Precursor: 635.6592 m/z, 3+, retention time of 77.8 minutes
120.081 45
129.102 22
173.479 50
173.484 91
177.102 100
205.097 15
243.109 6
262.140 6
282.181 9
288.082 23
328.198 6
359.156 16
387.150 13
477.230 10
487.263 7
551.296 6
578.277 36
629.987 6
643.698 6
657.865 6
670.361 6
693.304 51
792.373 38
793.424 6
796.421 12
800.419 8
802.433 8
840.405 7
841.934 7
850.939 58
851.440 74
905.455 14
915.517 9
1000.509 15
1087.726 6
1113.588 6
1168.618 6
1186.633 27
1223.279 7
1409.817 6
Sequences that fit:
- GFN[Deamidated]GDVKPAILVDTGSADK, confident
Modifications: deamidation on N3 | Elemental formula: C83H133N21O30 | Calculated mass: 1903.9527 Da | Precursor mass error: +1.6 ppm | Matched intensity: 70% | Bonds covered: 10 of 18 | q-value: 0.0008 | Protein: S-formylglutathione hydrolase (CHLRE_03g158800v5, A0A2K3DW83) | Protein positions: 221-239 | Protein's organism: Chlamydomonas reinhardtii | Neutral mass: 1903.956 Da | Stretches of unproven order: G1-F2, G4-V6, P8-I10, G15-A17, D18-K19
Identified fragments:
177.102	a2
851.440	y17++ isotope
850.939	y17++
693.304	y7
120.081	F immonium
792.373	y8
578.277	y6
1186.633	y12
288.082	int(N[Deamidated]GD)
129.102	y1-H2O
1000.509	b10
205.097	b2
905.455	y9
387.150	int(N[Deamidated]GDV)
477.230	y5
282.181	int(PAI)
841.934	y17-H2O++
657.865	y13++
262.140	y2
793.424	y16++
629.987	precursor-NH3+++
1168.618	y12-H2O
1113.588	b11

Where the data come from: Sample organism: Chlamydomonas reinhardtii. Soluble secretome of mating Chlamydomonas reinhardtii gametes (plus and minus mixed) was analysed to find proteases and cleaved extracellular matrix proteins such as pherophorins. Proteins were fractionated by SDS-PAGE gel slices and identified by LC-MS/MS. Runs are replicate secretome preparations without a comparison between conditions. Conditions of this sample: material: soluble secretome of mating gametes; extract: SDS-PAGE gel slice, tryptic digest. The proteins were cleaved with trypsin. Setup: Orbitrap Fusion, HCD.